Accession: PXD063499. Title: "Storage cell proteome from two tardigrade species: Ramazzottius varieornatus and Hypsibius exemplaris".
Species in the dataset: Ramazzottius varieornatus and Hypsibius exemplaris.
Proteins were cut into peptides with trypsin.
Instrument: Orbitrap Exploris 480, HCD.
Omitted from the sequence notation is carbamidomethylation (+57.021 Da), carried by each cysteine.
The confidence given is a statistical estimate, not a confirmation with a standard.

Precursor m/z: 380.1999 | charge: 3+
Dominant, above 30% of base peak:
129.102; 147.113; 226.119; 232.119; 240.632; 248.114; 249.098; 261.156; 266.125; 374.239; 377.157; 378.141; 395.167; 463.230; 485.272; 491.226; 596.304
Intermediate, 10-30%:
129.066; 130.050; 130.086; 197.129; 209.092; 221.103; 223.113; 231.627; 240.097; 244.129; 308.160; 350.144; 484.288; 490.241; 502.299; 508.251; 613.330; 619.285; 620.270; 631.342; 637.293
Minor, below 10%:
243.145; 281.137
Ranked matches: {"QHEIEQLNK": "firm"}
Modifications: none
Formula: C48H79N15O17
Error: +0.0 ppm
Backbone bonds with an ion: 7 of 8
Species: Ramazzottius varieornatus
Neutral mass: 1137.578 Da
Order not fixed by the main ion series: Q1-H2
Matched peaks: 147.113 (y1+), 261.156 (y2+), 374.239 (y3+), 502.299 (y4+), 631.342 (y5+), 266.125 (b2+), 395.167 (b3+), 508.251 (b4+), 637.293 (b5+), 129.102 (y1-H2O+), 130.086 (y1-NH3+), 243.145 (y2-H2O+), 244.129 (y2-NH3+), 484.288 (y4-H2O+), 485.272 (y4-NH3+), 613.330 (y5-H2O+), 248.114 (b2-H2O+), 249.098 (b2-NH3+), 377.157 (b3-H2O+), 378.141 (b3-NH3+), 490.241 (b4-H2O+), 491.226 (b4-NH3+), 619.285 (b5-H2O+), 620.270 (b5-NH3+)